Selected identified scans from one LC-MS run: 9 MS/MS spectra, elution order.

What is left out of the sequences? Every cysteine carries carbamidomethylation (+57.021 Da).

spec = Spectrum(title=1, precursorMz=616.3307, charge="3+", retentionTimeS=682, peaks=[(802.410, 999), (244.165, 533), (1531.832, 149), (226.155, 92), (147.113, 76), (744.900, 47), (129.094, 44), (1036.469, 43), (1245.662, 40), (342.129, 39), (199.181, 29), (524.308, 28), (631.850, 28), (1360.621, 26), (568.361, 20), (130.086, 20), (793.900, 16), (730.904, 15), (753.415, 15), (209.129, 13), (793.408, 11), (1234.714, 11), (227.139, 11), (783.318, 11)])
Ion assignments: 147.113 (y1 +K) | 244.165 (y2 +P) | 568.361 (b5) | 524.308 (b9^2) | 631.850 (b12^2 +GSA) | 744.900 (b14^2 +PE) | 802.410 (b15^2 +D) | 130.086 (y1-17) | 226.155 (y2-18) | 227.139 (y2-17) | 1245.662 (b12-17) | 793.408 (b15-18^2) | 793.900 (b15-17^2) | 199.181 (a2) | 342.129 (internal-PED)
Ranking: {"LIANRPRPEGSAPEDPK": "highly likely"}
Calculated monoisotopic mass: 1845.9697 Da | Matched intensity: 86% | From protein: Methylenetetrahydrofolate dehydrogenase [NAD(+)] (SMACR_00239, A0A8S9A912)

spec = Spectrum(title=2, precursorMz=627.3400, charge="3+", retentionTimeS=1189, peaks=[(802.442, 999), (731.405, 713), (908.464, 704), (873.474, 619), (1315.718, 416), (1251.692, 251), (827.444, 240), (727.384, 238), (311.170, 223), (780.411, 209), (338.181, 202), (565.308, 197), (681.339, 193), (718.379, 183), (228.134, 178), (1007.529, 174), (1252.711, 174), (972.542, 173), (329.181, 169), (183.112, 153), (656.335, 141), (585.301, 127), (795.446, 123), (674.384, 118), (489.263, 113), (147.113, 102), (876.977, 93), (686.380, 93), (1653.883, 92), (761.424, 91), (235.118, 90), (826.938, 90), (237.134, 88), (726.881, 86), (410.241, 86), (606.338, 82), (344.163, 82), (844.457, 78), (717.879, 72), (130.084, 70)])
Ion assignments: 147.113 (y1 +K) | 489.263 (y4 +DQV) | 674.384 (y6 +GK) | 731.405 (y7 +G) | 802.442 (y8 +A) | 873.474 (y9 +A) | 972.542 (y10 +V) | 1315.718 (y13 +PVM[Oxidation]) | 726.881 (y14^2 +H) | 826.938 (y16^2 +TV) | 228.134 (b3 +GAV) | 329.181 (b4 +T) | 565.308 (b6 +VH) | 761.424 (b8 +PV) | 908.464 (b9 +M[Oxidation]) | 1007.529 (b10 +V) | 130.084 (y1-17) | 717.879 (y14-18^2) | 718.379 (y14-17^2) | 311.170 (b4-18) | 410.241 (b5-18) | 235.118 (internal-HP) | 237.134 (internal-VH) | 338.181 (internal-TVH) | 344.163 (internal-PVM[Oxidation]) | 585.301 (internal-PVM[Oxidation]VAA)
Ranking: {"GAVTVHPVM[Oxidation]VAAGGKDQVK": "almost certain"}
Calculated monoisotopic mass: 1878.9986 Da | Matched intensity: 74% | From protein: Polyketide synthase protein (SMACR_07685, A0A8S8ZY07)

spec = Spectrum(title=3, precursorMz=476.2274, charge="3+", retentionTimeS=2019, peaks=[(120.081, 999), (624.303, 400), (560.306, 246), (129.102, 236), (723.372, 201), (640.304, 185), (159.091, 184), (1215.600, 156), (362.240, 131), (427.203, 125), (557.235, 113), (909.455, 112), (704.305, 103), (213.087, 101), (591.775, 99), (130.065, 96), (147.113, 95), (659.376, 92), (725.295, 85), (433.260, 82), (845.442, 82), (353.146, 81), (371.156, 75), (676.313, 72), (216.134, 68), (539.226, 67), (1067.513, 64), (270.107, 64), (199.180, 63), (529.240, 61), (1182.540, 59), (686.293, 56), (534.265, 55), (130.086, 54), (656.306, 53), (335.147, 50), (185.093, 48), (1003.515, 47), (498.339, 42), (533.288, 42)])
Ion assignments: 147.113 (y1 +K) | 362.240 (y3 +SK) | 624.303 (y5 +M[Oxidation]D) | 723.372 (y6 +V) | 909.455 (y7 +W) | 1067.513 (y9 +GT) | 534.265 (y9^2) | 1182.540 (y10 +D) | 591.775 (y10^2) | 640.304 (y11^2 +P) | 427.203 (y11^3) | 704.305 (b6) | 129.102 (y1-18) | 130.086 (y1-17) | 560.306 (y5-64) | 659.376 (y6-64) | 1215.600 (y11-64) | 686.293 (b6-18) | 676.313 (a6) | 185.093 (internal-PD-28) | 213.087 (internal-PD) | 216.134 (internal-SK) | 270.107 (internal-PDG) | 371.156 (internal-PDGT) | 557.235 (internal-PDGTW) | 656.306 (internal-PDGTWV) | 120.081 (Imm-F) | 159.091 (Imm-W)
Ranking: {"FPDGTWVM[Oxidation]DSKK": "almost certain"}
Calculated monoisotopic mass: 1425.6599 Da | Matched intensity: 84% | From protein: GST N-terminal domain-containing protein (SMACR_00542, A0A8S9A122)

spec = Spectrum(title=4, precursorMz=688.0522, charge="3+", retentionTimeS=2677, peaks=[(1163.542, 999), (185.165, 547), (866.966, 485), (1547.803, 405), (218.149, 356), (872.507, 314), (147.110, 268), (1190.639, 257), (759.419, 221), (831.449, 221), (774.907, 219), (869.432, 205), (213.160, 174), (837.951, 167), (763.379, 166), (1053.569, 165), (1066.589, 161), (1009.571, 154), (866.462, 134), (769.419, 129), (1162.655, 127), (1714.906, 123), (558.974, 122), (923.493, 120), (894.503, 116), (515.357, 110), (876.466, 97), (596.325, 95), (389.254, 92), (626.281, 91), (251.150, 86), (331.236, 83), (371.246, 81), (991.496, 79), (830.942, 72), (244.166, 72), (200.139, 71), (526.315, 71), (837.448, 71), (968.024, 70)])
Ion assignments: 147.110 (y1 +K) | 218.149 (y2 +A) | 331.236 (y3 +I) | 515.357 (y5 +IA) | 759.419 (y7 +ED) | 872.507 (y8 +I) | 1009.571 (y9 +H) | 1066.589 (y10 +G) | 837.448 (y16^2) | 389.254 (b3 +KFI) | 526.315 (b4 +H) | 1053.569 (b10) | 1190.639 (b11 +H) | 1547.803 (b14 +IED) | 830.942 (b15^2 +I) | 866.462 (b16^2 +A) | 200.139 (y2-18) | 371.246 (b3-18) | 1714.906 (b16-17) | 251.150 (internal-IH)
Ranking: {"KFIHNLGSVGHIEDIAIAK": "almost certain"}
Calculated monoisotopic mass: 2061.1371 Da | Matched intensity: 43% | From protein: Glucosamine 6-phosphate N-acetyltransferase (SMACR_06815, A0A8S8ZI87)
Another precursor seems to contribute: VIGDDLSDEAITK/2 at m/z 688.35, with 213.160 (b2) | 763.379 (y7) | 876.466 (y8) | 991.496 (y9) | 1163.542 (y11)

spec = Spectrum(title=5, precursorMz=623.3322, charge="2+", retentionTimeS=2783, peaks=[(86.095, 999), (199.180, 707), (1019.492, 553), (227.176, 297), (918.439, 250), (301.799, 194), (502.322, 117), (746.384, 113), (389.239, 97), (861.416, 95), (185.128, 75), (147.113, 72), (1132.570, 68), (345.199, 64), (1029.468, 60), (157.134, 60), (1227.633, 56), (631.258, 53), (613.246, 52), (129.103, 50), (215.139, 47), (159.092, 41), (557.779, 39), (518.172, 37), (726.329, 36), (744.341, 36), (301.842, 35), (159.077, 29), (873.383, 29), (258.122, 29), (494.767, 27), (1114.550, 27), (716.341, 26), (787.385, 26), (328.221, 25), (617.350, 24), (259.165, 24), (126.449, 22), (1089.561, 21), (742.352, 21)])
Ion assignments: 147.113 (y1 +K) | 389.239 (y3 +LE) | 502.322 (y4 +L) | 617.350 (y5 +D) | 746.384 (y6 +E) | 861.416 (y7 +D) | 918.439 (y8 +G) | 1019.492 (y9 +T) | 1132.570 (y10 +L) | 227.176 (b2 +IL) | 328.221 (b3 +T) | 744.341 (b7) | 129.103 (y1-18) | 1114.550 (y10-18) | 557.779 (y10-18^2) | 726.329 (b7-18) | 199.180 (a2) | 716.341 (a7) | 159.077 (internal-TG) | 215.139 (internal-LT) | 86.095 (Imm-L/I)
Ranking: {"ILTGDEDLLEK": "almost certain"}
Calculated monoisotopic mass: 1244.6500 Da | Matched intensity: 80% | From protein: NmrA-like domain-containing protein (SMACR_07672, A0A8S9A211)

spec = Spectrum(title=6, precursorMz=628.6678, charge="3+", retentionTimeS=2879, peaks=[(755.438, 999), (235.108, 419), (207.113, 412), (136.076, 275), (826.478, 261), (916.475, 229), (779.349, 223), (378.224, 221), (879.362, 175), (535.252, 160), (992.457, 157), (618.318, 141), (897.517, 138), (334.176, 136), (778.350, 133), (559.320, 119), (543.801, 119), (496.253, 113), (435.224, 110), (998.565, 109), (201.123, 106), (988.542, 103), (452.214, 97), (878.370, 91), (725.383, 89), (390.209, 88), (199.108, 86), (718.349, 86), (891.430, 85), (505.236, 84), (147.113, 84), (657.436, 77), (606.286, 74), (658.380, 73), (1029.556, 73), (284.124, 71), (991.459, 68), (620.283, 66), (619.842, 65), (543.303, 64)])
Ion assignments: 147.113 (y1 +K) | 559.320 (y5) | 755.438 (y7 +PV) | 378.224 (y7^2) | 826.478 (y8 +A) | 897.517 (y9 +A) | 998.565 (y10 +T) | 725.383 (y15^2) | 235.108 (b2 +AY) | 334.176 (b3 +V) | 435.224 (b4 +T) | 207.113 (a2) | 199.108 (internal-TP) | 201.123 (internal-VT) | 284.124 (internal-PEG) | 452.214 (internal-PEGPA) | 496.253 (internal-PVNNA) | 136.076 (Imm-Y)
Ranking: {"AYVTPEGPATAAPVNNALK": "almost certain"}
Calculated monoisotopic mass: 1882.9789 Da | Matched intensity: 61% | From protein: Uncharacterized protein (SMACR_05988, A0A8S8ZXA1)

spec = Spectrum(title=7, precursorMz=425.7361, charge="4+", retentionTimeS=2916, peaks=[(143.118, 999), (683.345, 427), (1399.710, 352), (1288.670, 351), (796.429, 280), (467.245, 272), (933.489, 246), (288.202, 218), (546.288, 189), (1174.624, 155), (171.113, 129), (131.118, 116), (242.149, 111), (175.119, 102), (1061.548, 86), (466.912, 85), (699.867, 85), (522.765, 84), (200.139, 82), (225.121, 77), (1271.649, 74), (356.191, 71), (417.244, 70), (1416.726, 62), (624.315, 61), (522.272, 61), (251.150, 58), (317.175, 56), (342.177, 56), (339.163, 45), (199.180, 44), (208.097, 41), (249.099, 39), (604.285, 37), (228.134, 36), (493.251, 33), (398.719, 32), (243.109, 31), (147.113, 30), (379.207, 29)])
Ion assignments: 175.119 (y1 +R) | 288.202 (y2 +L) | 417.244 (y3 +E) | 546.288 (y4 +E) | 683.345 (y5 +H) | 342.177 (y5^2) | 796.429 (y6 +L) | 398.719 (y6^2) | 933.489 (y7 +H) | 467.245 (y7^2) | 1061.548 (y8 +Q) | 1174.624 (y9 +L) | 1288.670 (y10 +N) | 1416.726 (y11 +Q) | 171.113 (b2 +GI) | 522.272 (y8-18^2) | 522.765 (y8-17^2) | 1271.649 (y10-17) | 1399.710 (y11-17) | 699.867 (y11-18^2) | 143.118 (a2) | 200.139 (internal-NL-28) | 228.134 (internal-NL) | 242.149 (internal-IQ) | 243.109 (internal-QN) | 251.150 (internal-HL) | 356.191 (internal-IQN) | 379.207 (internal-LQH) | 493.251 (internal-NLQH)
Ranking: {"GIIQNLQHLHEELR": "almost certain"}
Calculated monoisotopic mass: 1698.9166 Da | Matched intensity: 88% | From protein: AFG1 protein (SMACR_01124, A0A8S8ZM56)

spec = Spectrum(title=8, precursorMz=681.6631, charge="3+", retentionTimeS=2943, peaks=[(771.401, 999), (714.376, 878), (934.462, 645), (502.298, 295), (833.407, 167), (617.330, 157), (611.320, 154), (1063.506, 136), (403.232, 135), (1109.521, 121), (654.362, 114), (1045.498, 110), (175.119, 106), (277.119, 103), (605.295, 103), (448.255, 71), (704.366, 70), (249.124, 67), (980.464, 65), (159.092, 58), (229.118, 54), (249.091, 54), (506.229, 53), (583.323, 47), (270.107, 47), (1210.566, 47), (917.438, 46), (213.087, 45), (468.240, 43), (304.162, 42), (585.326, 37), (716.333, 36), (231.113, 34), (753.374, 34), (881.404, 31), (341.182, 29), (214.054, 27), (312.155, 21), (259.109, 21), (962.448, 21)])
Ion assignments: 175.119 (y1 +R) | 304.162 (y2 +E) | 403.232 (y3 +V) | 502.298 (y4 +V) | 617.330 (y5 +D) | 714.376 (y6 +P) | 771.401 (y7 +G) | 934.462 (y8 +Y) | 1063.506 (y9 +E) | 1210.566 (y10 +F) | 249.091 (b2 +TM[Oxidation]) | 506.229 (b4 +KE) | 605.295 (b5 +V) | 704.366 (b6 +V) | 833.407 (b7 +E) | 1109.521 (b9 +FE) | 917.438 (y8-17) | 1045.498 (y9-18) | 213.087 (internal-PD) | 229.118 (internal-EV) | 249.124 (internal-EF-28) | 259.109 (internal-EF-18) | 270.107 (internal-GPD) | 277.119 (internal-EF) | 312.155 (internal-PDV)
Ranking: {"TM[Oxidation]KEVVEFEYGPDVVER": "almost certain"}
Calculated monoisotopic mass: 2041.9667 Da | Matched intensity: 85% | From protein: Uncharacterized protein (SMACR_03363, A0A8S8ZPW8)

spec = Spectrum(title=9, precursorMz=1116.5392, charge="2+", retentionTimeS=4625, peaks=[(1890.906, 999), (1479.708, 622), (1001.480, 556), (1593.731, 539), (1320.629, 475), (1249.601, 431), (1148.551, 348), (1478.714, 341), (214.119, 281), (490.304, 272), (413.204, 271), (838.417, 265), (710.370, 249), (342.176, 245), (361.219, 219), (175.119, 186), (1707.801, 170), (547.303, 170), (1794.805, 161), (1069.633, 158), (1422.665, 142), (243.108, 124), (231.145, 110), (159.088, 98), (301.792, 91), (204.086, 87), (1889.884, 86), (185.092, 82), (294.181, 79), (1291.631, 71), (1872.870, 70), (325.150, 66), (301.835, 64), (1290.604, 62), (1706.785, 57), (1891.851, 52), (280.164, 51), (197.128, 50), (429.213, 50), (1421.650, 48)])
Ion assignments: 175.119 (y1 +R) | 361.219 (y3 +SV) | 547.303 (y4 +W) | 710.370 (y5 +Y) | 838.417 (y6 +Q) | 1001.480 (y7 +Y) | 1148.551 (y8 +F) | 1249.601 (y9 +T) | 1320.629 (y10 +A) | 1478.714 (y12 +GT) | 1593.731 (y13 +D) | 1706.785 (y14 +I) | 1890.906 (y16 +PS) | 214.119 (b2 +VN) | 342.176 (b3 +Q) | 1872.870 (y16-18) | 325.150 (b3-17) | 185.092 (internal-PS) | 243.108 (internal-NQ) | 413.204 (internal-PSID)
Ranking: {"VNQPSIDGTATFYQYWSVR": "almost certain"}
Calculated monoisotopic mass: 2231.0647 Da | Matched intensity: 70% | From protein: Endo-1,4-beta-xylanase (SMACR_06865, A0A8S8ZXH1)

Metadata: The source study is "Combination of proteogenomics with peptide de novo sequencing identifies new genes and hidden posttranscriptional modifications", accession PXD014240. Sample source (organism): Sordaria macrospora. Sample conditions: strain: R19027 (wild type); genotype: wild type; genome: PRJNA391581; material: mycelium; time: 7 days; medium: BMM liquid medium; method: trypsin digestion, pH 8. The proteins underwent trypsin digestion.